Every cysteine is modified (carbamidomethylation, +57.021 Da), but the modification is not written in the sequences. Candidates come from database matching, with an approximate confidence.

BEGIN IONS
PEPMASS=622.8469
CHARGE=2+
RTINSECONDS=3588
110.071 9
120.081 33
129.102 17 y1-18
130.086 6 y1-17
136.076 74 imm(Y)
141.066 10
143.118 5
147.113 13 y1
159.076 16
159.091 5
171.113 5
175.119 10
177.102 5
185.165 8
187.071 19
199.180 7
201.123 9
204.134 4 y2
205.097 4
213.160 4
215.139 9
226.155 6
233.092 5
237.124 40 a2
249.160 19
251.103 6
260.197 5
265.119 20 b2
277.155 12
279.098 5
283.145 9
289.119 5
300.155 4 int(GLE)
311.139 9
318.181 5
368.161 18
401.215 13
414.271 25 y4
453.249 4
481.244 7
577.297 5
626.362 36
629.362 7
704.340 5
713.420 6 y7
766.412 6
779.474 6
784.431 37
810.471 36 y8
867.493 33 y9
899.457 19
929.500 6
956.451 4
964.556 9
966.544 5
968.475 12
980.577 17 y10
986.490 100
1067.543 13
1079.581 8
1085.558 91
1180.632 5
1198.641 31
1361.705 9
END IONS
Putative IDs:
1) TYLGPGLEPLGK, near certain
Modifications: none; Monoisotopic mass: 1243.6812 Da; Intensity explained: 29%; Bond coverage: 7 of 11; Observed mass: 1243.679 Da; Stretches of unproven order: T1-Y2, G6-E8, P9-L10

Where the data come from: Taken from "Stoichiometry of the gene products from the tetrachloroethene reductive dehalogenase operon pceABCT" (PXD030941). The protein sample was treated with trypsin for digestion. Recorded on Orbitrap Exploris 480.